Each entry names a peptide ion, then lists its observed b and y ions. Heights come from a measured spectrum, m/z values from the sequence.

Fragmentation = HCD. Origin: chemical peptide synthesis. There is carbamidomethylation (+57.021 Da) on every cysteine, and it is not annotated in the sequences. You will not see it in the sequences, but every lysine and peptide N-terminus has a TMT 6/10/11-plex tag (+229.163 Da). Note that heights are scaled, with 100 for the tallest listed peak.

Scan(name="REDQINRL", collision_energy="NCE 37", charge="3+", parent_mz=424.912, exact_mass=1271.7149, mzs=[132.102,193.639,258.161,288.203,315.674,379.711,386.271,402.246,436.245,493.267,515.330,630.341,643.389,758.416], intensities=[3,9,9,4,100,22,2,36,6,12,12,9,12,3], label=["y1","b1^2","b2^2","y2","b3^2","y6^2","b1","y3","b5^2","b6^2","y4","b3","y5","y6"])

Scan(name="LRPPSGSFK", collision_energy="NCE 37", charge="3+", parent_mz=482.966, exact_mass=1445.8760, mzs=[250.181,262.176,343.254,347.234,376.276,390.750,419.261,426.245,462.777,474.771,499.355,523.344,536.311,552.822,610.376,667.398,754.430,837.514,851.482,924.546,948.535,1071.615], intensities=[13,12,29,6,100,10,8,13,10,62,21,67,13,12,48,81,54,4,29,4,46,8], label=["b2^2","y2^2","b1","b4^2","y1","b5^2","b6^2","y6^2","b7^2","y7^2","b2","y2","b8^2","y8^2","y3","y4","y5","b6","y6","b7","y7","b8"])

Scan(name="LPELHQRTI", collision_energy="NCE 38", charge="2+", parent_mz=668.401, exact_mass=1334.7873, mzs=[233.150,343.254,389.251,410.250,440.307,448.751,474.279,497.277,517.309,552.330,569.350,602.854,654.368,682.434,767.452,819.493,896.495,947.551,993.548], intensities=[2,85,6,6,1,1,8,9,7,13,18,4,11,19,21,10,2,3,100], label=["y2","b1","y3","b5^2","b2","y7^2","b6^2","y8^2","y4","b7^2","b3","b8^2","y5","b4","y6","b5","y7","b6","y8"])

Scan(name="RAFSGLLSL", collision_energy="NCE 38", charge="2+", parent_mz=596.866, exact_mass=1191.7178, mzs=[132.102,219.134,332.218,346.208,374.719,386.271,431.261,457.308,487.803,531.319,604.377,691.409,748.430,861.514,974.598,1061.630], intensities=[25,79,6,4,33,6,100,2,80,43,2,2,18,46,13,3], label=["y1","y2","y3","b4^2","b5^2","b1","b6^2","b2","b7^2","b8^2","b3","b4","b5","b6","b7","b8"])

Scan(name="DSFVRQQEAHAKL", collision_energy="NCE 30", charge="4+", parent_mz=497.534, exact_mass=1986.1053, mzs=[132.102,345.197,349.232,384.750,417.737,432.229,476.579,481.766,489.360,500.258,545.796,548.312,560.397,577.330,579.298,610.317,619.344,645.836,678.366,697.456,714.365], intensities=[2,11,29,35,4,4,57,2,48,24,12,11,65,2,7,79,3,100,2,6,8], label=["y1","b1","y4^2","y5^2","b5^2","b2","b10^3","b6^2","y2","b11^3","b7^2","y12^3","y3","y8^2","b3","b8^2","b12^3","b9^2","b4","y4","b10^2"])

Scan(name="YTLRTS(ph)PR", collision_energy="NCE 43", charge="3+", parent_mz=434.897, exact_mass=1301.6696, mzs=[175.119,272.172,382.237,393.234,432.761,494.281,607.365], intensities=[100,70,23,38,5,53,16], label=["y1","y2","b4^2","b1","b5^2","b2","b3"])

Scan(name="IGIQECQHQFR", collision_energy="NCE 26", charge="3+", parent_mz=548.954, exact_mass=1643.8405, mzs=[175.119,294.156,322.187,343.254,358.185,400.276,438.201,450.246,502.722,513.360,566.751,587.305,598.308,623.293,641.418,651.804,662.337,715.363,735.872,770.461,875.394,930.492,1004.437,1058.550,1132.495,1195.609], intensities=[26,44,41,9,6,31,47,75,15,100,10,100,40,2,69,16,47,55,21,76,48,19,36,28,4,2], label=["y1","y4^2","y2","b1","y5^2","b2","y6^2","y3","y7^2","b3","y8^2","y4","b8^2","y9^2","b4","y10^2","b9^2","y5","b10^2","b5","y6","b6","y7","b7","y8","b8"])

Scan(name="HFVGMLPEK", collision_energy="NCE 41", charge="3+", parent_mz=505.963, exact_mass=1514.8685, mzs=[184.118,257.652,301.689,307.187,335.697,367.229,376.276,505.318,514.298,602.371,613.366,670.387,715.455,801.428], intensities=[3,11,24,6,40,100,68,63,62,86,24,90,4,17], label=["b1^2","b2^2","y3^2","b3^2","b4^2","b1","y1","y2","b2","y3","b3","b4","y4","b5"])

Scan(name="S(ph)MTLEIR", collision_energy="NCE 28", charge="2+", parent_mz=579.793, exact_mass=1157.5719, mzs=[175.119,288.203,397.169,417.246,530.330,631.377,742.341,762.418,871.383,984.467], intensities=[32,100,13,6,21,6,3,9,36,5], label=["y1","y2","b1","y3","y4","y5","b4","y6","b5","b6"])